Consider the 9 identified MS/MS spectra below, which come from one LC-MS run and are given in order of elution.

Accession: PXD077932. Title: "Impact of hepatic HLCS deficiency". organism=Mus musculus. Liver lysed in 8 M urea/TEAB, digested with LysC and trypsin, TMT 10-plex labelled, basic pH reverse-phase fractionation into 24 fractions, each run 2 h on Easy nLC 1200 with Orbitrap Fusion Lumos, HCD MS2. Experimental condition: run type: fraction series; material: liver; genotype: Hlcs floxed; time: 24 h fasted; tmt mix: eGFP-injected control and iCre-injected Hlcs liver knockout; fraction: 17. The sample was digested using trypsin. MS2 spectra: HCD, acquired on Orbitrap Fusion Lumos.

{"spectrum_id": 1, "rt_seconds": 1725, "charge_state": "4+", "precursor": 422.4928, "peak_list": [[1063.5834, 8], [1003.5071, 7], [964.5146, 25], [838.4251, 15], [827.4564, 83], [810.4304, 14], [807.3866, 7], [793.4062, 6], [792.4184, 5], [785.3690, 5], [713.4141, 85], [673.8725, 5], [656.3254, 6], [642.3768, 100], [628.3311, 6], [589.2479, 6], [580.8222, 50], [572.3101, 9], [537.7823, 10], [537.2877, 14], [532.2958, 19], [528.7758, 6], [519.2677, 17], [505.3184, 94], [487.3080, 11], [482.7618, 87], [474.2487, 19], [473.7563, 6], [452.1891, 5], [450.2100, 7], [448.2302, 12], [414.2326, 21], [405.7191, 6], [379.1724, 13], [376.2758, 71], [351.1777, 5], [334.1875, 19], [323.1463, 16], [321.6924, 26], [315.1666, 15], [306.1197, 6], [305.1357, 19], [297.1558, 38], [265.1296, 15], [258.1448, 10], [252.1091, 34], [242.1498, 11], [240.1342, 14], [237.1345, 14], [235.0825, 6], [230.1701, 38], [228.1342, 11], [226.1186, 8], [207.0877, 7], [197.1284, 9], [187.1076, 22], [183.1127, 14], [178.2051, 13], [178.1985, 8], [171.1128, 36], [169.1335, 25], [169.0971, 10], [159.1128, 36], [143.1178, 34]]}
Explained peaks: 376.2758 (y1), 505.3184 (y2), 642.3768 (y3), 321.6924 (y3 2+), 713.4141 (y4), 827.4564 (y5), 414.2326 (y5 2+), 964.5146 (y6), 482.7618 (y6 2+), 1063.5834 (y7), 532.2958 (y7 2+), 580.8222 (y8 2+), 673.8725 (y10 2+), 171.1128 (b2), 242.1498 (b3), 487.3080 (y2-H2O), 810.4304 (y5-NH3), 405.7191 (y5-NH3 2+), 473.7563 (y6-H2O 2+), 474.2487 (y6-NH3 2+), 572.3101 (y8-NH3 2+), 143.1178 (a2), 159.1128 (VS-CO internal), 169.0971 (VS-H2O internal), 169.1335 (VP-CO internal), 187.1076 (VS internal), 197.1284 (VP internal), 228.1342 (GAV internal), 237.1345 (VH internal), 240.1342 (AVS-H2O internal), 252.1091 (HN internal), 258.1448 (AVS internal), 315.1666 (GAVS internal), 323.1463 (HNA internal), 334.1875 (PVH internal), 351.1777 (VHN internal), 448.2302 (PVHN internal), 452.1891 (NAHE internal), 519.2677 (PVHNA internal), 656.3254 (PVHNAH internal), 230.1701 (whole tag)
Suggested sequence: IGAVSVPVHNAHEK(+229.16)
How sure: 0.99
Calculated monoisotopic mass: 1685.9416 Da
Matched intensity: 83%

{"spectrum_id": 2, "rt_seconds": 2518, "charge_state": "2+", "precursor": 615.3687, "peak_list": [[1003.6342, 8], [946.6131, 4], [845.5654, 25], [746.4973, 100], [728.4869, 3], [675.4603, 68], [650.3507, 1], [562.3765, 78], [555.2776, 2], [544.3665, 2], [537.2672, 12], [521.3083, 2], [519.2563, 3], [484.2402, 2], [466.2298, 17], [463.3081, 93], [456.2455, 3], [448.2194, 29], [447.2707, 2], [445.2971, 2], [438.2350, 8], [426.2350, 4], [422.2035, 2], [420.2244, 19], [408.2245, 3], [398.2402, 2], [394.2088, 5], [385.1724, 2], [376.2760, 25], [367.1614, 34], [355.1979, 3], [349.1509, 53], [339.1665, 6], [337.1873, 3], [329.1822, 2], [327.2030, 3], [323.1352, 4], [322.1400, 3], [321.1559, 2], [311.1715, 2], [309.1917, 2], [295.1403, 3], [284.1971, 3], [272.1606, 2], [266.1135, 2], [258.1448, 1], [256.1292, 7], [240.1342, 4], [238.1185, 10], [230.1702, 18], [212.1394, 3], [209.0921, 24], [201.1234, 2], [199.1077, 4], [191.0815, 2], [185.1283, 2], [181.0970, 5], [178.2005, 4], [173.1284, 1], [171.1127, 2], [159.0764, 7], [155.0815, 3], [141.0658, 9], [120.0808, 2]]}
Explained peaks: 376.2760 (y1), 463.3081 (y2), 562.3765 (y3), 675.4603 (y4), 746.4973 (y5), 845.5654 (y6), 946.6131 (y7), 1003.6342 (y8), 385.1724 (b4), 484.2402 (b5), 555.2776 (b6), 445.2971 (y2-H2O), 544.3665 (y3-H2O), 728.4869 (y5-H2O), 209.0921 (b2-H2O), 266.1135 (b3-H2O), 367.1614 (b4-H2O), 466.2298 (b5-H2O), 537.2672 (b6-H2O), 650.3507 (b7-H2O), 199.1077 (a2), 256.1292 (a3), 456.2455 (a5), 141.0658 (GT-H2O internal), 155.0815 (PG internal), 159.0764 (GT internal), 171.1127 (VA internal), 173.1284 (TV-CO internal), 185.1283 (AL internal), 201.1234 (TV internal), 240.1342 (GTV-H2O internal), 258.1448 (GTV internal), 272.1606 (TVA internal), 284.1971 (VAL internal), 329.1822 (GTVA internal), 355.1979 (PGTV internal), 426.2350 (PGTVA internal), 230.1702 (whole tag)
Suggested sequence: EPGTVALVSK(+229.16)
How sure: 0.99
Calculated monoisotopic mass: 1228.7230 Da
Matched intensity: 76%

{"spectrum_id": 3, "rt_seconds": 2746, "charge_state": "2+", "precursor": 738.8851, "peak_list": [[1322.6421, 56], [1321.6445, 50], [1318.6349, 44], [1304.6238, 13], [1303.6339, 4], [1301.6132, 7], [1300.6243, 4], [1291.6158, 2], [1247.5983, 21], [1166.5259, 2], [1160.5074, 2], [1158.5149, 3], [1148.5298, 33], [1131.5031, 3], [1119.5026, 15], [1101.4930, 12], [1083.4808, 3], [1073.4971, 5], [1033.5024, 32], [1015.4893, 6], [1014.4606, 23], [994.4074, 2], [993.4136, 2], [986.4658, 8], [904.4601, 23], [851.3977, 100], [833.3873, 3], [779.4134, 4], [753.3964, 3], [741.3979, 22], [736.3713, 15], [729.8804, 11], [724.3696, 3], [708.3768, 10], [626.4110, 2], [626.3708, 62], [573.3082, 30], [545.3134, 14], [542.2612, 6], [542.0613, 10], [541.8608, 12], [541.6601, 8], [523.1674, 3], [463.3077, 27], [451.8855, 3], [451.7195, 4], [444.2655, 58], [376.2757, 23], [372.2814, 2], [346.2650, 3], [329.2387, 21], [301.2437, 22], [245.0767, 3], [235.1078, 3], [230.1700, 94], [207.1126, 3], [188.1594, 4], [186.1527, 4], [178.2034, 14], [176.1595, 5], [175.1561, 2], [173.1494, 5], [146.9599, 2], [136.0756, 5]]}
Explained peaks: 376.2757 (y1), 463.3077 (y2), 626.3708 (y3), 741.3979 (y4), 904.4601 (y5), 1033.5024 (y6), 1148.5298 (y7), 329.2387 (b1), 444.2655 (b2), 573.3082 (b3), 736.3713 (b4), 851.3977 (b5), 1014.4606 (b6), 1101.4930 (b7), 724.3696 (y4-NH3), 1015.4893 (y6-H2O), 1131.5031 (y7-NH3), 833.3873 (b5-H2O), 1083.4808 (b7-H2O), 301.2437 (a1), 545.3134 (a3), 708.3768 (a4), 986.4658 (a6), 1073.4971 (a7), 729.8804 (prec-H2O 2+), 245.0767 (DE internal), 523.1674 (DEYD internal), 136.0756 (immonium Y), 230.1700 (whole tag)
Suggested sequence: (+229.16)-VDEYDYSK(+229.16)
How sure: 0.99
Calculated monoisotopic mass: 1475.7550 Da
Matched intensity: 67%

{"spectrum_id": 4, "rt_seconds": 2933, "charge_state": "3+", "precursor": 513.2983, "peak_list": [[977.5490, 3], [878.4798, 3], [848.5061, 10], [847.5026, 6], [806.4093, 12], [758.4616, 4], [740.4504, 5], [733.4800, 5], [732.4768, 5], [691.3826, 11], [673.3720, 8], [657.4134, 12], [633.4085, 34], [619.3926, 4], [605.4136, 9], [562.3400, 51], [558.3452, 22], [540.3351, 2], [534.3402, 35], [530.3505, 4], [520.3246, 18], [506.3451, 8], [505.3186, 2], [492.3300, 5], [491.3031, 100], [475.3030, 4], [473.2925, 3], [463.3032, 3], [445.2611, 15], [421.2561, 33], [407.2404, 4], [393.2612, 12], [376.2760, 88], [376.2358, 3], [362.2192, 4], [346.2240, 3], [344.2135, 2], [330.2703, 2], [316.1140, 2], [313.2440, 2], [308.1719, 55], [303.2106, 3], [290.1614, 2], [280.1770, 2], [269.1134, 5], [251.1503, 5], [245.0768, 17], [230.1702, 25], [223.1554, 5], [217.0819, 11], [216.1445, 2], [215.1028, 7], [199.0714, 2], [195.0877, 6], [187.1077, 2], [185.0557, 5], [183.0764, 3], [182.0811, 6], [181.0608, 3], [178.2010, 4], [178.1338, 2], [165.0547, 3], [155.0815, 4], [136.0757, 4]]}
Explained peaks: 376.2760 (y1), 491.3031 (y2), 562.3400 (y3), 691.3826 (y4), 806.4093 (y5), 308.1719 (b3), 421.2561 (b4), 534.3402 (b5), 633.4085 (b6), 732.4768 (b7), 847.5026 (b8), 473.2925 (y2-H2O), 673.3720 (y4-H2O), 290.1614 (b3-H2O), 280.1770 (a3), 393.2612 (a4), 506.3451 (a5), 605.4136 (a6), 187.1077 (VD-CO internal), 195.0877 (GH internal), 215.1028 (VD internal), 217.0819 (DE-CO internal), 223.1554 (HI-CO internal), 245.0768 (DE internal), 251.1503 (HI internal), 316.1140 (DEA internal), 463.3032 (HILV internal), 230.1702 (whole tag)
Suggested sequence: LGHILVVDEADK(+229.16)
How sure: 0.99
Calculated monoisotopic mass: 1536.8714 Da
Matched intensity: 75%

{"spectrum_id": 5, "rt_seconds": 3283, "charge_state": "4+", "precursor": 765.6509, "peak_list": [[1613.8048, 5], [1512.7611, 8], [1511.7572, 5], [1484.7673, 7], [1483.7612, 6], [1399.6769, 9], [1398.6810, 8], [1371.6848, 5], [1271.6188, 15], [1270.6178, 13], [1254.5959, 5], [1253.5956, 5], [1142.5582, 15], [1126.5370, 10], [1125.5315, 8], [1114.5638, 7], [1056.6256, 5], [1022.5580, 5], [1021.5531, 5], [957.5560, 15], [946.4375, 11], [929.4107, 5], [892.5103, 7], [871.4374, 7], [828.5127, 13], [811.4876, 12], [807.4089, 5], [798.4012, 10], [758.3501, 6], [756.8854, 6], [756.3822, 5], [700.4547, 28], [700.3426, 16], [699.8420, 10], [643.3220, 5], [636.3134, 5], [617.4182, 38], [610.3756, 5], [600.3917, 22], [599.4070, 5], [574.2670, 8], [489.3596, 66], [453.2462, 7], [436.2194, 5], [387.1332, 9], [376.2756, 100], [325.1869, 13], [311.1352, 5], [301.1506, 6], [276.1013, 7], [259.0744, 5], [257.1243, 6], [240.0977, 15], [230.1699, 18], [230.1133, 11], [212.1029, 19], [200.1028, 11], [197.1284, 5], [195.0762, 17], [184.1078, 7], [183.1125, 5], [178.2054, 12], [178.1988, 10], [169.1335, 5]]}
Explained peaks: 376.2756 (y1), 489.3596 (y2), 617.4182 (y3), 892.5103 (y5), 1021.5531 (y6), 212.1029 (b2), 946.4375 (b8), 1142.5582 (b10), 1270.6178 (b11), 1398.6810 (b12), 699.8420 (b12 2+), 1511.7572 (b13), 756.3822 (b13 2+), 599.4070 (y3-H2O), 600.3917 (y3-NH3), 700.4547 (y4-CH4SO), 828.5127 (y5-CH4SO), 957.5560 (y6-CH4SO), 1056.6256 (y7-CH4SO), 195.0762 (b2-NH3), 929.4107 (b8-NH3), 1125.5315 (b10-NH3), 1253.5956 (b11-NH3), 798.4012 (b14-NH3 2+), 184.1078 (a2), 1114.5638 (a10), 1483.7612 (a13), 169.1335 (PV-CO internal), 197.1284 (PV internal), 200.1028 (QA internal), 230.1133 (TQ internal), 257.1243 (QQ internal), 276.1013 (QM(+15.99) internal), 301.1506 (TQA internal), 325.1869 (PVQ internal), 453.2462 (PVQQ internal), 230.1699 (whole tag), 700.3426 (b12 2+ isotope), 756.8854 (b13 2+ isotope), 1022.5580 (y6 isotope), 1126.5370 (b10-NH3 isotope), 1254.5959 (b11-NH3 isotope), 1271.6188 (b11 isotope), 1399.6769 (b12 isotope), 1484.7673 (a13 isotope), 1512.7611 (b13 isotope)
Suggested sequence: NPSTNFREPVQQLTQAQVEQM(+15.99)QLK(+229.16)
How sure: 0.90
Calculated monoisotopic mass: 3058.5709 Da
Matched intensity: 83%

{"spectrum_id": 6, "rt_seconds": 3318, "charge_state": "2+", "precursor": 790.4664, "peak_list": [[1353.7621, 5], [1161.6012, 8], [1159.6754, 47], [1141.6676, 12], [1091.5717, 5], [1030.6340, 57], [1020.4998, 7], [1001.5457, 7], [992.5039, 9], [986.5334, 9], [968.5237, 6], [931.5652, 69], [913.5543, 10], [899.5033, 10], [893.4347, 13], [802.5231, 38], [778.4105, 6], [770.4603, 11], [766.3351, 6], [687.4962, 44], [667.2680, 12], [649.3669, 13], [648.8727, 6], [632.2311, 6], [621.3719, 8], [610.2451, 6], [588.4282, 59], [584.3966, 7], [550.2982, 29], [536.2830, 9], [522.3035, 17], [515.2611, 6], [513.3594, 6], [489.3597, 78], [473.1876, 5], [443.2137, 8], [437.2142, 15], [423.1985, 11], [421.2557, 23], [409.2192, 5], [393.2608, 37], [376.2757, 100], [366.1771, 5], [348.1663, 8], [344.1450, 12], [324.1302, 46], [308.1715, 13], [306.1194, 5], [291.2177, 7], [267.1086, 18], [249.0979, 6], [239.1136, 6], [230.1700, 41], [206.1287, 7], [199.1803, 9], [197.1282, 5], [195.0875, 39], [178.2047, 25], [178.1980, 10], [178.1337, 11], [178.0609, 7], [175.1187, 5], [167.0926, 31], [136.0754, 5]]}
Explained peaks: 376.2757 (y1), 489.3597 (y2), 588.4282 (y3), 687.4962 (y4), 802.5231 (y5), 931.5652 (y6), 1030.6340 (y7), 1159.6754 (y8), 648.8727 (y9 2+), 1353.7621 (y10), 421.2557 (b4), 550.2982 (b5), 649.3669 (b6), 778.4105 (b7), 893.4347 (b8), 992.5039 (b9), 1091.5717 (b10), 913.5543 (y6-H2O), 1141.6676 (y8-H2O), 199.1803 (a2), 393.2608 (a4), 522.3035 (a5), 621.3719 (a6), 167.0926 (GH-CO internal), 195.0875 (GH internal), 239.1136 (HE-CO internal), 249.0979 (HE-H2O internal), 267.1086 (HE internal), 306.1194 (GHE-H2O internal), 308.1715 (LGH internal), 324.1302 (GHE internal), 344.1450 (VED internal), 348.1663 (HEV-H2O internal), 366.1771 (HEV internal), 423.1985 (GHEV internal), 437.2142 (LGHE internal), 443.2137 (VEDV internal), 473.1876 (EVED internal), 230.1700 (whole tag)
Suggested sequence: LLGHEVEDVVIK(+229.16)
How sure: 0.99
Calculated monoisotopic mass: 1578.9184 Da
Matched intensity: 83%

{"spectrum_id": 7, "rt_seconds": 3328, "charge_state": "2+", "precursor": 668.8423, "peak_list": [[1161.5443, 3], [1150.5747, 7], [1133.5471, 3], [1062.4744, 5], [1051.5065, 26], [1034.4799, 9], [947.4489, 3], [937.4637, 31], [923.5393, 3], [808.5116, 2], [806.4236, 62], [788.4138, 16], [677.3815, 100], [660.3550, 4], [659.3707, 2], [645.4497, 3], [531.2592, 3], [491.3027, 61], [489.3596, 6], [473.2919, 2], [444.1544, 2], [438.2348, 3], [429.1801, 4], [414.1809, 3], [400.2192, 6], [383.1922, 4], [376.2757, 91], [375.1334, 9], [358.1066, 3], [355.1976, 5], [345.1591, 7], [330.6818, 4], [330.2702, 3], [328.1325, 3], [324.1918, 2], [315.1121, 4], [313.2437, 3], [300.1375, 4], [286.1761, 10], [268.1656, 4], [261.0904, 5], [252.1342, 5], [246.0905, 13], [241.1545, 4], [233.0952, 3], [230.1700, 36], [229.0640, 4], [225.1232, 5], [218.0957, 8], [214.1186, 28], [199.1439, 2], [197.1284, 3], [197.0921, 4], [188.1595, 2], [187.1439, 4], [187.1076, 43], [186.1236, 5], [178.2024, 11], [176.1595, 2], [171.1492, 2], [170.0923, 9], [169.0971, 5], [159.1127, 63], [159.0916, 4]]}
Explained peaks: 376.2757 (y1), 491.3027 (y2), 677.3815 (y3), 806.4236 (y4), 937.4637 (y5), 1051.5065 (y6), 1150.5747 (y7), 187.1076 (b2), 286.1761 (b3), 400.2192 (b4), 531.2592 (b5), 473.2919 (y2-H2O), 659.3707 (y3-H2O), 660.3550 (y3-NH3), 788.4138 (y4-H2O), 1034.4799 (y6-NH3), 1133.5471 (y7-NH3), 169.0971 (b2-H2O), 268.1656 (b3-H2O), 383.1922 (b4-NH3), 159.1127 (a2), 171.1492 (VV-CO internal), 186.1236 (VN-CO internal), 199.1439 (VV internal), 214.1186 (VN internal), 218.0957 (NM-CO internal), 233.0952 (ME-CO internal), 246.0905 (NM internal), 261.0904 (ME internal), 345.1591 (VNM internal), 375.1334 (NME internal), 159.0916 (immonium W), 230.1700 (whole tag)
Suggested sequence: SVVNMEWDK(+229.16)
How sure: 0.99
Calculated monoisotopic mass: 1335.6696 Da
Matched intensity: 85%

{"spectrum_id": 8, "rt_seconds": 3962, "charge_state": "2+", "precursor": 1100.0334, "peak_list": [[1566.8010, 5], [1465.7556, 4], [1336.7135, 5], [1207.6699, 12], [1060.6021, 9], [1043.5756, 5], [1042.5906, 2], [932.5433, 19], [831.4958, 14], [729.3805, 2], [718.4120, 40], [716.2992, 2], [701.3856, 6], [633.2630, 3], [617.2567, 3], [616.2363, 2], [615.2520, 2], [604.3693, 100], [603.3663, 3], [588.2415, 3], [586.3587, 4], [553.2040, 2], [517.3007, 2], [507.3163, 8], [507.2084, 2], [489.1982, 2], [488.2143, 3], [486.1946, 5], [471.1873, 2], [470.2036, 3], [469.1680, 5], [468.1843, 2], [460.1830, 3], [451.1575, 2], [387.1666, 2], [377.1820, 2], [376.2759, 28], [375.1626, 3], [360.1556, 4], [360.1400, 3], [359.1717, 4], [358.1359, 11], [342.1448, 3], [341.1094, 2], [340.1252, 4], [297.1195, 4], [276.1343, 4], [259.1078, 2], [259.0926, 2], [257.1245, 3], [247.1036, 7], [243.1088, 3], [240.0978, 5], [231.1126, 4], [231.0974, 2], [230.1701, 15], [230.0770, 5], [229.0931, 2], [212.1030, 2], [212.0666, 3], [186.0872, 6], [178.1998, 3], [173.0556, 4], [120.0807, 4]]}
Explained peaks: 376.2759 (y1), 507.3163 (y2), 604.3693 (y3), 718.4120 (y4), 831.4958 (y5), 932.5433 (y6), 1060.6021 (y7), 1207.6699 (y8), 1336.7135 (y9), 1465.7556 (y10), 1566.8010 (y11), 173.0556 (b2), 230.0770 (b3), 358.1359 (b4), 486.1946 (b5), 633.2630 (b6), 586.3587 (y3-H2O), 701.3856 (y4-NH3), 1042.5906 (y7-H2O), 1043.5756 (y7-NH3), 212.0666 (b3-H2O), 340.1252 (b4-H2O), 341.1094 (b4-NH3), 468.1843 (b5-H2O), 469.1680 (b5-NH3), 615.2520 (b6-H2O), 616.2363 (b6-NH3), 716.2992 (b7-H2O), 186.0872 (GQ internal), 212.1030 (NP internal), 231.0974 (TE internal), 243.1088 (GGQ internal), 257.1245 (QQ internal), 259.0926 (EE internal), 276.1343 (QF internal), 359.1717 (QFT-H2O internal), 360.1400 (TEE internal), 377.1820 (QFT internal), 507.2084 (FTEE internal), 120.0807 (immonium F), 230.1701 (whole tag)
Suggested sequence: DGGQQFTEEFQTLNPMK(+229.16)
How sure: 0.99
Calculated monoisotopic mass: 2198.0517 Da
Matched intensity: 84%

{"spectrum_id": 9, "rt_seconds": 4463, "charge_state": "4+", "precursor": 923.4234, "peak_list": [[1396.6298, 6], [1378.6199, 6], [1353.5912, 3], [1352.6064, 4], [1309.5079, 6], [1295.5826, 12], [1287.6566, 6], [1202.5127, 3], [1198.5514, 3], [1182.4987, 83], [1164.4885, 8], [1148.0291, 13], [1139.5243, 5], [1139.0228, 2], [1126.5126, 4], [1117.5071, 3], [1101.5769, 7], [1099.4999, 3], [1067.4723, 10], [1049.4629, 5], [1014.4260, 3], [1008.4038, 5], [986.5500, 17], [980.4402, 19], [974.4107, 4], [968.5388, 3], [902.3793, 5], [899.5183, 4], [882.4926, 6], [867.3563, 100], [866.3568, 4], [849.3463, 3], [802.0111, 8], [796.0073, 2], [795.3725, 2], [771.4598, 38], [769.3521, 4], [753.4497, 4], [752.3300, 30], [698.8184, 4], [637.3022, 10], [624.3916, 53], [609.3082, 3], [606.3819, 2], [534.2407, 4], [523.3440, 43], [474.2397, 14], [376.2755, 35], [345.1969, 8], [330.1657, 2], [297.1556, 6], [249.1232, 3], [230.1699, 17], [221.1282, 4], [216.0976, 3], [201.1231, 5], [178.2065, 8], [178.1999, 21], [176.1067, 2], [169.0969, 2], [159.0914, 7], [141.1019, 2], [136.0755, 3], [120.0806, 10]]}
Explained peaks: 376.2755 (y1), 523.3440 (y2), 624.3916 (y3), 771.4598 (y4), 899.5183 (y5), 986.5500 (y6), 1101.5769 (y7), 1287.6566 (y8), 1099.4999 (y16 2+), 1148.0291 (y17 2+), 1198.5514 (y18 2+), 345.1969 (b1), 474.2397 (b2), 637.3022 (b3), 752.3300 (b4), 867.3563 (b5), 980.4402 (b6), 1067.4723 (b7), 1182.4987 (b8), 1295.5826 (b9), 1396.6298 (b10), 606.3819 (y3-H2O), 753.4497 (y4-H2O), 882.4926 (y5-NH3), 968.5388 (y6-H2O), 1139.0228 (y17-H2O 2+), 849.3463 (b5-H2O), 1049.4629 (b7-H2O), 1164.4885 (b8-H2O), 1378.6199 (b10-H2O), 609.3082 (a3), 141.1019 (PA-CO internal), 169.0969 (PA internal), 201.1231 (LS internal), 216.0976 (SQ internal), 221.1282 (FT-CO internal), 249.1232 (FT internal), 297.1556 (PAQ internal), 330.1657 (DLT internal), 120.0806 (immonium F), 136.0755 (immonium Y), 159.0914 (immonium W), 230.1699 (whole tag), 1139.5243 (y17-H2O 2+ isotope)
Suggested sequence: (+229.16)-DEYDDLSDLTPAQQETLSDWDSQFTFK(+229.16) plus a calcium ion in place of two protons (+37.947 Da), site not determined
How sure: 0.90